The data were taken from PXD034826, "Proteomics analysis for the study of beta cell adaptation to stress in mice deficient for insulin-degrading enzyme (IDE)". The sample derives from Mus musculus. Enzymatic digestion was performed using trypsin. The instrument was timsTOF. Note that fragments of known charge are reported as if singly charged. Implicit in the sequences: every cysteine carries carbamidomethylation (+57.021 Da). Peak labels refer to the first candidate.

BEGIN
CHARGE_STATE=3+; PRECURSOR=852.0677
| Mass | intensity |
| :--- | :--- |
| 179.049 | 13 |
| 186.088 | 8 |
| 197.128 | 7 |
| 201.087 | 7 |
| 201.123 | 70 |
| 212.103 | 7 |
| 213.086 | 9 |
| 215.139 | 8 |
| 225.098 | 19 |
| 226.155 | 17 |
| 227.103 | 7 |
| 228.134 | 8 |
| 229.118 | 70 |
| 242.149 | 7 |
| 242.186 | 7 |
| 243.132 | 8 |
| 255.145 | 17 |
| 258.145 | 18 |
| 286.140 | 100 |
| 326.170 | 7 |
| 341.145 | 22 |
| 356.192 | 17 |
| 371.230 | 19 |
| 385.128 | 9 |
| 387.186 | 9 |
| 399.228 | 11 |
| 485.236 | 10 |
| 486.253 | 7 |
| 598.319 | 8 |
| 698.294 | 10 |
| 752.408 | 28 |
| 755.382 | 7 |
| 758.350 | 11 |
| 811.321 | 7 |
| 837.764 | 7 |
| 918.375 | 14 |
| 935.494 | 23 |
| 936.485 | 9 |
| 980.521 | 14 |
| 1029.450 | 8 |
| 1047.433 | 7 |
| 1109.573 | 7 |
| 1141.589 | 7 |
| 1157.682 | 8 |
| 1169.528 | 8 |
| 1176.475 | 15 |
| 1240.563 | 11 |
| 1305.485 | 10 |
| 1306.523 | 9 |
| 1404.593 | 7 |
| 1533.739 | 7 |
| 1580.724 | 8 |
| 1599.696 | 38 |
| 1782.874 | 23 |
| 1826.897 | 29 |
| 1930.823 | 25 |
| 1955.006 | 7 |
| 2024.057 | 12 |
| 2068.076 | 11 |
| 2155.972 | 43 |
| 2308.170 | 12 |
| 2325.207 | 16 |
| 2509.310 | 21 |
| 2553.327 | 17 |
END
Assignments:
y(2) +HV	255.145
y(3) +T	356.192
y(4) +E	485.236
y(5) +L	598.319
y(6) +C	758.350
y(7) +C	918.375
y(8) +E	1047.433
y(9) +E	1176.475
y(11) +VE	1404.593
y(16)	1930.823
y(18) +PK	2155.972
b(2) +DL	229.118
b(3) +G	286.140
b(4) +I	399.228
a(2)	201.123
a(3)	258.145
a(4)	371.230
int(LE-CO)	215.139
int(PK)	226.155
int(QV)	228.134
int(LE)	243.132
Best hit: DLGIPKPFGPQVEEECCLETHV, probability 99%
Intensity explained: 49%
Bonds covered: 13 of 21
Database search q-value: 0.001
Species: Mus musculus
Observed mass: 2553.181 Da
Peptide ends: one end was not made by the enzyme
Order not shown by the fragments: D1-L2, P5-K6, P7-Q11, V12-E13, H21-V22